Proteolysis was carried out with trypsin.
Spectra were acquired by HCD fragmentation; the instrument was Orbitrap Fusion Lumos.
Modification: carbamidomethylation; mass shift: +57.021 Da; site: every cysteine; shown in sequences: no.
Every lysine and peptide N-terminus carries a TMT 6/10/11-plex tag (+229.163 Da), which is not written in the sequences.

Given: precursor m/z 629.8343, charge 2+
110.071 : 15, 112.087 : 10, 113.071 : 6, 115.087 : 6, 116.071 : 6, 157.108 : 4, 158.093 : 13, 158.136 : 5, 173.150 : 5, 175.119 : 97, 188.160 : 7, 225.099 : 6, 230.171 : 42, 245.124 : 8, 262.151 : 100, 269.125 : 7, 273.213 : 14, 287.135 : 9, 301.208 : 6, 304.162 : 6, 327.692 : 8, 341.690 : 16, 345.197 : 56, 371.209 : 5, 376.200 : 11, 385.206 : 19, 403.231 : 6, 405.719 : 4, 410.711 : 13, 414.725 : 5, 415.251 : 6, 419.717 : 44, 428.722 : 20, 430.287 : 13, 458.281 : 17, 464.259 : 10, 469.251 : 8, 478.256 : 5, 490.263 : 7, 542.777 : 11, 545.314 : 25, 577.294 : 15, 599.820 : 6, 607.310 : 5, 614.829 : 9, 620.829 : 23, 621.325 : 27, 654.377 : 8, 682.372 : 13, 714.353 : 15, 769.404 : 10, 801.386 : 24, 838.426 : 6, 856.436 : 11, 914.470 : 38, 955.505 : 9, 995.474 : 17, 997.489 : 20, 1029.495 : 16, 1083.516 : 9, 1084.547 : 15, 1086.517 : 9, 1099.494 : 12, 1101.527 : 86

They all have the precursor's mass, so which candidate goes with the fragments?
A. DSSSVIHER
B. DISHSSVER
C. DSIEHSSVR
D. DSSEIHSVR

B: DISHSSVER. The b and y ion matches total 8 for A, 21 for B, 7 for C and 5 for D.

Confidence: 99%
Identified fragments: 175.119 = y1 | 345.197 = b1 | 419.717 = b6-H2O^2+ | 230.171 = cleaved tag | 914.470 = y8 | 621.325 = prec-NH3^2+ | 545.314 = b3 | 801.386 = y7 | 620.829 = prec-H2O^2+ | 428.722 = b6^2+ | 385.206 = b5^2+ | 458.281 = b2 | 341.690 = b4^2+ | 110.071 = immonium H | 1084.547 = b8 | 714.353 = y6 | 577.294 = y5 | 682.372 = b4 | 430.287 = a2 | 158.093 = y1-NH3 | 376.200 = b5-H2O^2+ | 856.436 = b6 | 542.777 = b8^2+ | 769.404 = b5 | 112.087 = immonium R-NH3 | 287.135 = y2-NH3 | 955.505 = b7 | 469.251 = b7-H2O^2+ | 654.377 = a4 | 490.263 = y4 | 304.162 = y2 | 838.426 = b6-H2O | 403.231 = y3 | 225.099 = SH internal | 478.256 = b7^2+ | 157.108 = y1-H2O